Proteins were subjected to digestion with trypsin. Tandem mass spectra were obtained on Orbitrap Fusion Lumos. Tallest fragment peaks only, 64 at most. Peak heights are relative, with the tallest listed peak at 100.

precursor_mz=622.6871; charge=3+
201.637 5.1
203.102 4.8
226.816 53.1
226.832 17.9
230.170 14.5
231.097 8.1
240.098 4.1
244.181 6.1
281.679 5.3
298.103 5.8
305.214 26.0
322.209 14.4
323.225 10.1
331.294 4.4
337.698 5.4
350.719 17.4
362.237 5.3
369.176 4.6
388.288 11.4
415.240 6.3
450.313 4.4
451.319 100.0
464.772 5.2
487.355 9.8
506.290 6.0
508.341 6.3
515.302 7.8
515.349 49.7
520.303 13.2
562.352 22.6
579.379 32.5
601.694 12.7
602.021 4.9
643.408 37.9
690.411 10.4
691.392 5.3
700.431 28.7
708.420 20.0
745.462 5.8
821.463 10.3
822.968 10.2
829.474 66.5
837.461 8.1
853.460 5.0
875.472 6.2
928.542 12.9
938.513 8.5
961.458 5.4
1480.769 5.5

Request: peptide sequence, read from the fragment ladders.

Taking the precursor at m/z 622.6871 with its charge of 3+, we get a neutral mass of 1865.039 Da.

Start at 19.018 (water plus a proton) and follow the y series from the C-terminus:
y1 451.319: +432.301 = K(+304.21)
y2 579.379: +128.060 = Q
y3 708.420: +129.041 = E
y4 837.461: +129.041 = E
y5 938.513: +101.052 = T
Between the last y ion and the whole peptide (MH+): 927.53 = residues not identified by this step

b ladder as read from the N-terminus, with a proton (1.007) as the base:
b2 515.349: +514.342 = possibly L/I + P, after taking off the terminal +304.21 (order not shown)
b3 643.408: +128.059 = Q
b4 700.431: +57.023 = G
b5 829.474: +129.043 = E
b6 928.542: +99.068 = V

Result: [514.342]QGEVTEEQK(tmtpro), incomplete where a mass is shown.

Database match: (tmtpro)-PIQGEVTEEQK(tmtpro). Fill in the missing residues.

514.342: (tmtpro)-PI, 514.344 by calculation
Its calculated mass is 1865.039 Da, and the precursor gives 1865.039.

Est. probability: 99%
Peaks accounted for: int. TE-CO at 203.102, int. TE at 231.097, y2-NH3++ at 281.679, whole tag at 305.214, y1 at 451.319, a2 at 487.355, b2 at 515.349, y2-NH3 at 562.352, y2 at 579.379, b3 at 643.408, y3-H2O at 690.411, y3-NH3 at 691.392, b4 at 700.431, y3 at 708.420, b5 at 829.474, y4 at 837.461, b6 at 928.542, y5 at 938.513